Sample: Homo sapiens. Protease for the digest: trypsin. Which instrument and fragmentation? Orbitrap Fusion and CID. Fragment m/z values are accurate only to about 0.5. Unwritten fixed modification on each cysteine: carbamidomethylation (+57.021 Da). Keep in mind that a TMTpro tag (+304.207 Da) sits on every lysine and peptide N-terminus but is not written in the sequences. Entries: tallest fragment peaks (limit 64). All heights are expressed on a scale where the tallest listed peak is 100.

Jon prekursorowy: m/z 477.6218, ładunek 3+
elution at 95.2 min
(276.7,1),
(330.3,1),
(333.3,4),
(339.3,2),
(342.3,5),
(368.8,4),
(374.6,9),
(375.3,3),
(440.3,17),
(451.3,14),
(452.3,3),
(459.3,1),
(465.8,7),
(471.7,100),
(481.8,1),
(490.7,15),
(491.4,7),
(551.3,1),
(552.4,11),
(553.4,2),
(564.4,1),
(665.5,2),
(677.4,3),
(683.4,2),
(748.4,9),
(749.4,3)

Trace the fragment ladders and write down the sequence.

For precursor m/z 477.6218 and charge 3+: neutral mass 1429.844 Da.

The y ions, taken from the C-terminus, build up from water plus a proton (19.018):
y1 451.3: +432.3 = K(+304.21)
y2 552.4: +101.1 = T
y3 683.4: +131.0 = M
Last y ion to MH+: 747.5 = a gap of unknown composition

b ladder as read from the N-terminus, with a proton (1.007) as the base:
b ion 564.4: +563.4 = maybe C(+57.02) + V, or M + Q, after taking off the terminal +304.21; order not shown
b ion 677.4: +113.0 = L/I
b ion 748.4: +71.0 = A
Last b ion to MH+ minus water: 664.4 = a gap of unknown composition

Reading, N- to C-terminus: (563.4 Da)LAMTK (unresolved stretches are given as masses). I and L are not distinguished.

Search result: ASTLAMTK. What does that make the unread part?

563.4 Da is [TMTpro]-AST, whose residues add up to 563.324.
The peptide's calculated mass is 1429.846 Da.

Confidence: 0.99
Peak identities: [(339.3, "b4 2+"), (342.3, "y3 2+"), (368.8, "y4-H2O 2+"), (374.6, "b5 2+"), (440.3, "b6 2+"), (451.3, "y1"), (452.3, "y1 isotope"), (471.7, "prec-H2O 3+"), (490.7, "b7 2+"), (552.4, "y2"), (553.4, "y2 isotope"), (564.4, "b3"), (677.4, "b4"), (683.4, "y3"), (748.4, "b5"), (749.4, "b5 isotope")]